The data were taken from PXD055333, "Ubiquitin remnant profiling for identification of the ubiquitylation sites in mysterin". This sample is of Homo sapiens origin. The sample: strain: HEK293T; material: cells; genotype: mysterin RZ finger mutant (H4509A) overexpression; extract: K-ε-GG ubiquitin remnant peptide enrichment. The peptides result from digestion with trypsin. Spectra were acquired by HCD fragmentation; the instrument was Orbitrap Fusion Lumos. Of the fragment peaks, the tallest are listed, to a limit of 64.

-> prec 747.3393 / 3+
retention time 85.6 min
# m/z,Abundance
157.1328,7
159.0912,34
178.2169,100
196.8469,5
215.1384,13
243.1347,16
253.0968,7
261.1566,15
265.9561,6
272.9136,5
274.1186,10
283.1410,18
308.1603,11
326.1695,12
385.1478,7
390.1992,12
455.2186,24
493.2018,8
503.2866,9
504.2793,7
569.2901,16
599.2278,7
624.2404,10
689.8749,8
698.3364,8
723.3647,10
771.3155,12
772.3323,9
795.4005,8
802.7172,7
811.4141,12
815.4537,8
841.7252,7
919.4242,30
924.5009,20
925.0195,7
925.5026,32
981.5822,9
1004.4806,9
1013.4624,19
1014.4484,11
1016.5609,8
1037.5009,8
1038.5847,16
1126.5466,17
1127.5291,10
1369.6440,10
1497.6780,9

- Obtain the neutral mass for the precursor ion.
  2238.996 Da, found by subtracting 1.00728 from the m/z and multiplying the difference by 3.

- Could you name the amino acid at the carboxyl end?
  Lysine [K].

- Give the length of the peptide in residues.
  The peptide has 17 residues.

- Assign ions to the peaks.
  - 493.2018: y4
- 624.2404: y5
- 771.3155: y6
- 1013.4624: y7
- 1126.5466: y8
- 1497.6780: y11
- 919.4242: y14^2
- 274.1186: b2
- 385.1478: b3-H2O
- 599.2278: int(PNEEE)
- 159.0912: immonium W

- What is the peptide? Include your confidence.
  WSEPNEEELIK(+114.04)FMC(+57.02)GEK
Conf.: probable, 95%
Alternatives: WSEPNEEELIKFMC(+57.02)GEK(+114.04) (unlikely, 5%)
Positional isomers that this scan does not fully resolve.

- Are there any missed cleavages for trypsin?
  No.

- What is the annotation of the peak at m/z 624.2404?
  The signal at m/z 624.2404 corresponds to y5, namely the last 5 residues (MCGEK), charge 1+.